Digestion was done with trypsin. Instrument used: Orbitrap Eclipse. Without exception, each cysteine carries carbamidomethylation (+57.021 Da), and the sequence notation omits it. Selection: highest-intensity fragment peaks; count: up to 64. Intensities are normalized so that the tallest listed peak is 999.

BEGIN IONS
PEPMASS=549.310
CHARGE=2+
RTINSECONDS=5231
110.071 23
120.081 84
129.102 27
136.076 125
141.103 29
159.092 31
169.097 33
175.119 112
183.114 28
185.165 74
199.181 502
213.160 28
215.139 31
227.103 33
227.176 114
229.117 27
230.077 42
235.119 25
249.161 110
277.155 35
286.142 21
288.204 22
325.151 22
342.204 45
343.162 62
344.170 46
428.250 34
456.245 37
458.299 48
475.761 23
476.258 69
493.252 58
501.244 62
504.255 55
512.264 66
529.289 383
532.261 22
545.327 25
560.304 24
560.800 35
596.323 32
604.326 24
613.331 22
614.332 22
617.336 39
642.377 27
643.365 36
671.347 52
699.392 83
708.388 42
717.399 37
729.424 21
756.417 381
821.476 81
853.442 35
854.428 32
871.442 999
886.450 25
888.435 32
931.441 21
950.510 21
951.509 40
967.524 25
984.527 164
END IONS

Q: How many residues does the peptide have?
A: 10 residues.

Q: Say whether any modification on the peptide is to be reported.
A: The answer is no.

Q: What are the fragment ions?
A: y8 = 871.442, a2 = 199.181, y4 = 529.289, y7 = 756.417, y9 = 984.527, b2 = 227.176, y1 = 175.119, y6 = 699.392, y4-NH3 = 512.264, internal-LDGG = 343.162, y2-NH3 = 344.170, b3 = 342.204, internal-DGG = 230.077, b5 = 456.245, a5 = 428.250, internal-PA = 169.097, immonium W = 159.092, internal-PA-CO = 141.103, internal-LD = 229.117, y5 = 642.377, internal-LDG = 286.142

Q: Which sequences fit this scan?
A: ILDGGLPAWR
How sure: almost certain, 99%